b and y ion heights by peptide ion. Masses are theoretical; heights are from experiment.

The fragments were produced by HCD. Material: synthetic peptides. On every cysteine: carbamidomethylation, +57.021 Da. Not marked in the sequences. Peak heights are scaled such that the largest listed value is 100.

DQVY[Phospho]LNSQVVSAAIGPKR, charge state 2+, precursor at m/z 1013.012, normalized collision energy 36
| 175.119 | 29 | = y1
| 244.093 | 100 | = b2
| 343.161 | 36 | = b3
| 400.267 | 6 | = y3
| 457.288 | 46 | = y4
| 570.372 | 18 | = y5
| 586.191 | 39 | = b4
| 641.409 | 26 | = y6
| 699.275 | 5 | = b5
| 712.446 | 14 | = y7
| 799.478 | 57 | = y8
| 898.547 | 60 | = y9
| 997.615 | 49 | = y10
| 1125.674 | 26 | = y11
| 1212.706 | 49 | = y12
| 1326.749 | 64 | = y13
| 1439.833 | 33 | = y14

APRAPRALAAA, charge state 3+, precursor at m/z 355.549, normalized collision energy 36
| 161.092 | 20 | = y2
| 169.097 | 5 | = b2
| 325.198 | 100 | = b3
| 360.717 | 55 | = b7^2
| 396.235 | 11 | = b4
| 417.259 | 80 | = b8^2
| 452.777 | 59 | = b9^2
| 488.296 | 5 | = b10^2
| 493.288 | 2 | = b5
| 720.426 | 6 | = b7
| 833.510 | 14 | = b8
| 904.548 | 12 | = b9

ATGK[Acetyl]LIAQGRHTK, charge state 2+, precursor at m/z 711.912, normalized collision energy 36
| 173.092 | 12 | = b2
| 248.160 | 9 | = y2
| 385.219 | 11 | = y3
| 400.219 | 49 | = b4
| 513.303 | 13 | = b5
| 598.342 | 26 | = y5
| 625.870 | 10 | = y11^2
| 726.401 | 34 | = y6
| 797.438 | 100 | = y7
| 910.522 | 91 | = y8
| 1023.606 | 69 | = y9
| 1038.605 | 10 | = b10

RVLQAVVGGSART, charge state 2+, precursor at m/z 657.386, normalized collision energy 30
| 120.066 | 7 | = y1
| 276.167 | 4 | = y2
| 369.261 | 6 | = b3
| 383.750 | 4 | = b7^2
| 497.319 | 6 | = b4
| 548.279 | 8 | = y6
| 568.357 | 10 | = b5
| 597.857 | 100 | = b12^2
| 647.347 | 11 | = y7
| 667.425 | 25 | = b6
| 746.416 | 8 | = y8
| 766.493 | 28 | = b7
| 817.453 | 11 | = y9
| 823.515 | 5 | = b8
| 880.536 | 9 | = b9
| 945.511 | 5 | = y10
| 967.568 | 9 | = b10
| 1038.605 | 10 | = b11
| 1058.595 | 8 | = y11
| 1157.664 | 18 | = y12

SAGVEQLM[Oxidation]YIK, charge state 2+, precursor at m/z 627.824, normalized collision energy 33
| 147.113 | 30 | = y1
| 159.076 | 37 | = b2
| 216.098 | 100 | = b3
| 260.197 | 8 | = y2
| 315.166 | 13 | = b4
| 423.260 | 16 | = y3
| 444.209 | 3 | = b5
| 470.744 | 2 | = y7^2
| 548.789 | 1 | = y9^2
| 570.296 | 18 | = y4
| 572.267 | 1 | = b6
| 683.380 | 19 | = y5
| 685.352 | 2 | = b7
| 811.438 | 19 | = y6
| 940.481 | 48 | = y7
| 1039.549 | 14 | = y8
| 1096.571 | 18 | = y9

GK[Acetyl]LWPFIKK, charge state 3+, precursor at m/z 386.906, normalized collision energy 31
| 147.113 | 15 | = y1
| 228.134 | 77 | = b2
| 264.152 | 3 | = b4^2
| 275.208 | 46 | = y2
| 316.710 | 20 | = y5^2
| 341.218 | 34 | = b3
| 388.292 | 29 | = y3
| 409.750 | 3 | = y6^2
| 527.298 | 15 | = b4
| 535.360 | 30 | = y4
| 624.350 | 3 | = b5
| 632.413 | 100 | = y5
| 818.492 | 6 | = y6

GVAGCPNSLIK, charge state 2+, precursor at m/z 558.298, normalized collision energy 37
| 147.113 | 23 | = y1
| 157.097 | 63 | = b2
| 228.134 | 17 | = b3
| 260.197 | 12 | = y2
| 285.156 | 3 | = b4
| 336.208 | 5 | = y6^2
| 373.281 | 7 | = y3
| 416.223 | 6 | = y7^2
| 445.186 | 2 | = b5
| 460.313 | 15 | = y4
| 574.356 | 6 | = y5
| 671.409 | 100 | = y6
| 831.439 | 11 | = y7
| 888.461 | 30 | = y8
| 959.498 | 31 | = y9

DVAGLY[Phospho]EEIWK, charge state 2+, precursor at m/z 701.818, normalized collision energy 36
| 147.113 | 51 | = y1
| 215.103 | 100 | = b2
| 286.140 | 20 | = b3
| 333.192 | 85 | = y2
| 343.161 | 15 | = b4
| 446.276 | 25 | = y3
| 530.741 | 27 | = y7^2
| 559.252 | 14 | = y8^2
| 575.319 | 6 | = y4
| 704.361 | 28 | = y5
| 947.391 | 63 | = y6
| 1060.475 | 20 | = y7
| 1117.497 | 43 | = y8
| 1188.534 | 30 | = y9

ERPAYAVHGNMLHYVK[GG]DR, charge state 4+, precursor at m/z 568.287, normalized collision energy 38
| 175.119 | 32 | = y1
| 286.151 | 13 | = b2
| 290.146 | 7 | = y2
| 344.674 | 4 | = b6^2
| 454.241 | 20 | = b4
| 462.738 | 12 | = b8^2
| 466.241 | 21 | = y6^2
| 491.249 | 26 | = b9^2
| 495.246 | 4 | = y11^3
| 532.284 | 40 | = y3
| 548.270 | 97 | = b10^2
| 588.303 | 5 | = y8^2
| 613.790 | 35 | = b11^2
| 617.304 | 35 | = b5
| 631.352 | 67 | = y4
| 670.332 | 20 | = b12^2
| 673.835 | 20 | = y10^2
| 688.341 | 60 | = b6
| 742.365 | 20 | = y11^2
| 787.410 | 55 | = b7
| 794.416 | 100 | = y5
| 931.474 | 45 | = y6
| 1044.558 | 10 | = y7
| 1175.599 | 5 | = y8
| 1346.663 | 4 | = y10

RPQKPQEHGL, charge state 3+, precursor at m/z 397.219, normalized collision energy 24
| 189.123 | 38 | = y2
| 254.161 | 25 | = b2
| 340.672 | 50 | = y6^2
| 382.220 | 25 | = b3
| 501.267 | 100 | = b8^2
| 510.315 | 25 | = b4
| 529.778 | 75 | = b9^2
| 680.336 | 25 | = y6

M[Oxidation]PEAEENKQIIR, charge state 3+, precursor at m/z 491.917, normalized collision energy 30
| 175.119 | 3 | = y1
| 245.095 | 18 | = b2
| 288.203 | 19 | = y2
| 329.224 | 7 | = y5^2
| 374.138 | 15 | = b3
| 386.245 | 23 | = y6^2
| 401.287 | 13 | = y3
| 445.175 | 23 | = b4
| 450.767 | 28 | = y7^2
| 515.288 | 24 | = y8^2
| 550.807 | 42 | = y9^2
| 574.218 | 45 | = b5
| 615.328 | 43 | = y10^2
| 657.441 | 33 | = y5
| 663.854 | 100 | = y11^2
| 703.260 | 32 | = b6
| 771.484 | 22 | = y6
| 817.303 | 11 | = b7
| 900.526 | 11 | = y7
| 1029.569 | 11 | = y8
| 1100.606 | 10 | = y9

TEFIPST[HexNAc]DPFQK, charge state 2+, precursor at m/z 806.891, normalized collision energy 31
| 231.098 | 88 | = b2
| 275.171 | 3 | = y2
| 378.166 | 100 | = b3
| 422.240 | 1 | = y3
| 491.250 | 7 | = b4
| 519.293 | 71 | = y4
| 634.320 | 5 | = y5
| 1122.531 | 43 | = y8
| 1235.615 | 2 | = y9

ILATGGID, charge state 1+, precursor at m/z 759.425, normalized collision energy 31
| 227.175 | 100 | = b2
| 247.129 | 29 | = y2
| 298.213 | 58 | = b3
| 304.150 | 15 | = y3
| 361.172 | 14 | = y4
| 399.260 | 25 | = b4
| 456.282 | 13 | = b5
| 462.219 | 49 | = y5
| 513.303 | 78 | = b6
| 533.257 | 27 | = y6
| 626.387 | 13 | = b7